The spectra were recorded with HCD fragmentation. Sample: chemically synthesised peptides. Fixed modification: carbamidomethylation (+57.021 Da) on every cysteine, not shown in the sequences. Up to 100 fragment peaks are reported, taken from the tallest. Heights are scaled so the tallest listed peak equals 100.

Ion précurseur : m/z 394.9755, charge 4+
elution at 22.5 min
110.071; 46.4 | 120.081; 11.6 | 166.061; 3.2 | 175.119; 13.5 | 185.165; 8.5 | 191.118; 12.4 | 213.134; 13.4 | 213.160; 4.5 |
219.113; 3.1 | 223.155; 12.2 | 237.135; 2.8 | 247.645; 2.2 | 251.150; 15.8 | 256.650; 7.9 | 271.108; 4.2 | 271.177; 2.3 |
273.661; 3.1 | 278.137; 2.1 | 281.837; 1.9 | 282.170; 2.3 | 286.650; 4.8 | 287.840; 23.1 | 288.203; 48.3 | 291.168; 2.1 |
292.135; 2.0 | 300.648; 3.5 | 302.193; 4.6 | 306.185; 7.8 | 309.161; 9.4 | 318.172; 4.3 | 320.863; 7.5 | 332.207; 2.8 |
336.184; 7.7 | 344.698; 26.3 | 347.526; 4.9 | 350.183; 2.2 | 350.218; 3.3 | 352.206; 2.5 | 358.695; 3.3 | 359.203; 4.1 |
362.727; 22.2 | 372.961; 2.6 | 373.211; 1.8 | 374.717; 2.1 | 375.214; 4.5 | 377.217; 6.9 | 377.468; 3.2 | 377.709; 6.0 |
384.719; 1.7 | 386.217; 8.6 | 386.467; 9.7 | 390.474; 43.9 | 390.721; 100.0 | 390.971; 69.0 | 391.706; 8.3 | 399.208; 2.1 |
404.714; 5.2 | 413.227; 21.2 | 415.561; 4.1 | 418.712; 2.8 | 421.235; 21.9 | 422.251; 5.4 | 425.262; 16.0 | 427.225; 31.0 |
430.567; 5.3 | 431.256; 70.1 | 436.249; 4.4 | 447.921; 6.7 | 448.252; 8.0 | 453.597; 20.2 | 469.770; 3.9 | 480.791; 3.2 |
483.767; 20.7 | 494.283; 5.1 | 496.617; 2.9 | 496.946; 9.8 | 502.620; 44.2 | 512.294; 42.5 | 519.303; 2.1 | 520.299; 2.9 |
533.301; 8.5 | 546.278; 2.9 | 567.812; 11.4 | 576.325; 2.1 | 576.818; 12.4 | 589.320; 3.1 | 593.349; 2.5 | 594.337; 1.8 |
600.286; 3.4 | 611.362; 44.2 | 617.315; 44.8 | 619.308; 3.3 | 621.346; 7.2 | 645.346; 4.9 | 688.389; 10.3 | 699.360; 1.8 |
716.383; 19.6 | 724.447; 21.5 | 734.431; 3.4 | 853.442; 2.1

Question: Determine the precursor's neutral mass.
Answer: Neutral mass = 4 × (m/z − 1.00728) = 1575.873 Da.

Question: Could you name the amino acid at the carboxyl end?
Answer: The residue is arginine (R).

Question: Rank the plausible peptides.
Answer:
1. AFRQNVHLVSHLR, probability 0.99

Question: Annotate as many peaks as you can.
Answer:
immonium H	110.07
immonium F	120.08
y1	175.12
int. LV-CO	185.17
a2	191.12
y3(2+)	213.13
int. LV	213.16
b2	219.11
int. HL-CO	223.16
int. VH	237.14
y4-H2O(2+)	247.65
int. HL	251.15
y4(2+)	256.65
y2-NH3	271.18
y7(3+)	287.84
y2	288.20
b5-NH3(2+)	300.65
y5(2+)	306.19
b5(2+)	309.16
y8(3+)	320.86
b6-NH3(2+)	350.18
int. VHL	350.22
b6(2+)	358.70
y6(2+)	362.73
b3	375.21
y12(4+)	377.22
y12(4+) iso1	377.47
precursor-H2O(4+)	390.47
precursor-NH3(4+)	390.72
precursor-NH3(4+) iso1	390.97
int. RQN	399.21
b7-NH3(2+)	418.71
y7-H2O(2+)	422.25
y3	425.26
b7(2+)	427.23
b11(3+)	430.57
y7(2+)	431.26
y11(3+)	453.60
y8(2+)	480.79
b8(2+)	483.77
y4-H2O	494.28
y12(3+)	502.62
y4	512.29
b9(2+)	533.30
int. FRQN	546.28
b10-H2O(2+)	567.81
b10(2+)	576.82
a5	589.32
y5-H2O	593.35
y5-NH3	594.34
b5-NH3	600.29
y5	611.36
b5	617.32
b11(2+)	645.35
a6	688.39
b6-NH3	699.36
b6	716.38
y6	724.45
b7	853.44